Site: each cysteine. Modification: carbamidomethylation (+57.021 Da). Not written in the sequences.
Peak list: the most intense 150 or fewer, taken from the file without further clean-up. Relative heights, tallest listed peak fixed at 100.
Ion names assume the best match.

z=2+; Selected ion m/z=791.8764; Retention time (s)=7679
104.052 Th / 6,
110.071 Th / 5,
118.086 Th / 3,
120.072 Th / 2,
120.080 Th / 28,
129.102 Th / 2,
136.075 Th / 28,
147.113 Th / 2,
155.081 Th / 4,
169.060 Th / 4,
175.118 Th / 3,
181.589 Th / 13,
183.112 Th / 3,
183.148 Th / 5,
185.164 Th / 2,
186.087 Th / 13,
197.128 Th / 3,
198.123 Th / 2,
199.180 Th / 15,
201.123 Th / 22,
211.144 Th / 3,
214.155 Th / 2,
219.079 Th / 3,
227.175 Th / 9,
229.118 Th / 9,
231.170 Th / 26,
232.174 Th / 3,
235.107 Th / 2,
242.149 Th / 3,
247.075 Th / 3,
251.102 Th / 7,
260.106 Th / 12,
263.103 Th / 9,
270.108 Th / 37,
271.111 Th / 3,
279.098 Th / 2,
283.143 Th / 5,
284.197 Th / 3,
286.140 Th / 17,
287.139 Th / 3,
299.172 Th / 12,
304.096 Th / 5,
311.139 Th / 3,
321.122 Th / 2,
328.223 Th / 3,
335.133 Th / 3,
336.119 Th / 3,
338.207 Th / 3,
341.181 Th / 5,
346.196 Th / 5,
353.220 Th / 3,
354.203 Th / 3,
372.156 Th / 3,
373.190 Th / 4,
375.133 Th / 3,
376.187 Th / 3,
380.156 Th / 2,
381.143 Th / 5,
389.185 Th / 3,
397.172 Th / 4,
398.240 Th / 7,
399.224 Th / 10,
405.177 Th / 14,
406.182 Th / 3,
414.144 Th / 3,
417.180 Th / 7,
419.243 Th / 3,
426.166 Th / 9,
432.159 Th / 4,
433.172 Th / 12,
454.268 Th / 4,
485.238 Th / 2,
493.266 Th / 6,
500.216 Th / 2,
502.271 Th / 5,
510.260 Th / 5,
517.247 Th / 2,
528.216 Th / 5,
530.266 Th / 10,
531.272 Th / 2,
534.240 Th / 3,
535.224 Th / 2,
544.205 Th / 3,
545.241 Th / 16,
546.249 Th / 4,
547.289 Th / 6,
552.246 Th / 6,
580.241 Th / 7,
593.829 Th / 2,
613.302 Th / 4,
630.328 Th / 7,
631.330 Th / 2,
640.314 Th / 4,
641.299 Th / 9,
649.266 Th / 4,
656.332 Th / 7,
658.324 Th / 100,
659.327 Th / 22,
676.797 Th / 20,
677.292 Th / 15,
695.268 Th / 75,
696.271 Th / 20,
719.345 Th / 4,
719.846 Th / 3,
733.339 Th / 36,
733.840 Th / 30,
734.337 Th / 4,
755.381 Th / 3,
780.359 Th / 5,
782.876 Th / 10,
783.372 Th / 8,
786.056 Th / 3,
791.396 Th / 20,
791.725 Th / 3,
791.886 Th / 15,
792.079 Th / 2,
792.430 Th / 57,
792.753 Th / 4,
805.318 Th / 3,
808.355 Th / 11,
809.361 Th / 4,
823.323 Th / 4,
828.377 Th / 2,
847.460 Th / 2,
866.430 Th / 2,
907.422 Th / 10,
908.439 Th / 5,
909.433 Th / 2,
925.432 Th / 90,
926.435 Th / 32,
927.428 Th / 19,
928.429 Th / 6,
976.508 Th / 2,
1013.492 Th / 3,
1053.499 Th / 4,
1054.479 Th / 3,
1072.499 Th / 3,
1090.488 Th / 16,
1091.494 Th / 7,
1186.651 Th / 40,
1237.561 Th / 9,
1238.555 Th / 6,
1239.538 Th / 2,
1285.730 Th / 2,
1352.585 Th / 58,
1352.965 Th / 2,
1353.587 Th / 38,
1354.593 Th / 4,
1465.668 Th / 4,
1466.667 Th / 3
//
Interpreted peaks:
118.086  y1 +V
231.170  y2 +L
346.196  y3 +D
493.266  y4 +F
656.332  y5 +Y
828.377  y7 +GD
925.432  y8 +P
1053.499  y9 +Q
227.175  b2 +IL
284.197  b3 +G
399.224  b4 +D
530.266  b5 +M
658.324  b6 +Q
755.381  b7 +P
1090.488  b10 +GDY
1237.561  b11 +F
1352.585  b12 +D
1465.668  b13 +L
907.422  y8-H2O
640.314  b6-H2O
641.299  b6-NH3
199.180  a2
502.271  a5
630.328  a6
782.876  parent-H2O++
155.081  PG internal
201.123  DL-CO internal
219.079  DM-CO internal
229.118  DL internal
235.107  FD-CO internal
247.075  DM internal
251.102  DY-CO internal
260.106  MQ internal
263.103  FD internal
270.108  PGD internal
279.098  DY internal
283.143  YF-CO internal
286.140  LGD internal
304.096  GDM internal
311.139  YF internal
336.119  GDY internal
375.133  DMQ internal
376.187  FDL internal
417.180  LGDM internal
426.166  DYF internal
433.172  PGDY internal
580.241  PGDYF internal
695.268  PGDYFD internal
104.052  M immonium
120.080  F immonium
136.075  Y immonium
232.174  y2 iso1
271.111  PGD internal iso1
531.272  b5 iso1
631.330  a6 iso1
659.327  b6 iso1
696.271  PGDYFD internal iso1
783.372  parent-H2O++ iso1
926.435  y8 iso1
1091.494  b10 iso1
1238.555  b11 iso1
1353.587  b12 iso1
1354.593  b12 iso2
1466.667  b13 iso1
Possible identities:
  ILGDMQPGDYFDLV (confidence 0.99)
PTMs: none
Chemical formula: C72H107N15O23S
Calculated monoisotopic mass: 1581.7385 Da
Precursor error: -0.2 ppm
Share of listed intensity explained: 61%
Cleavages seen: 11 of 13
Precursor neutral mass: 1581.738 Da
Specificity: one end was not made by the enzyme
Stretches of unproven order: G8-D9

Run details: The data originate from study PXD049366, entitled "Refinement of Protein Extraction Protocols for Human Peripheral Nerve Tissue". Material from Homo sapiens was analysed. The sample: material: sural nerve tissue, fresh frozen; extract: RIPA buffer then 8 M urea, Bullet Blender; dose: 4700 µg tissue. The proteins had been digested by trypsin. MS instrument: Orbitrap Eclipse | fragmentation: HCD.